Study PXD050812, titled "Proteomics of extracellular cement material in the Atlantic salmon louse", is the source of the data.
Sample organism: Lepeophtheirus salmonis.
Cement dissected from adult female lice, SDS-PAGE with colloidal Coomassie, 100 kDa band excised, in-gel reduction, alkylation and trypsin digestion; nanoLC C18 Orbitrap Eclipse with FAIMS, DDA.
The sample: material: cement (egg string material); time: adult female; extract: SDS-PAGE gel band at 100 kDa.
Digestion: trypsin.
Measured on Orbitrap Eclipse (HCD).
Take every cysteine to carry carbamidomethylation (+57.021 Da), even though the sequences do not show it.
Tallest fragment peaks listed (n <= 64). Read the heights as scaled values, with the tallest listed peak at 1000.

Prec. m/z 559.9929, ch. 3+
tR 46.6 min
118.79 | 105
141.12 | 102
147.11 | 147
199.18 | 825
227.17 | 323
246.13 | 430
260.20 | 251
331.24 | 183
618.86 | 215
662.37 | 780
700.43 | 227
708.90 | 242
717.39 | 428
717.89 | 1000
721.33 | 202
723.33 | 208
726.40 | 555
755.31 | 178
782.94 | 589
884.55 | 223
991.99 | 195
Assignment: ILQSASGHAILNNVLK (almost certain, 99%)
PTMs: none; Elemental formula: C74H128N22O22; Precursor mass error: -0.3 ppm; Explained intensity: 75%; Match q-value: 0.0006; Measured neutral mass: 1676.957 Da
Marked peaks: y14-NH3++ 717.89 | a2+ 199.18 | y13++ 662.37 | y15++ 782.94 | y14++ 726.40 | y14-H2O++ 717.39 | b2+ 227.17 | y2+ 260.20 | y6+ 700.43 | y8+ 884.55 | y12++ 618.86 | y1+ 147.11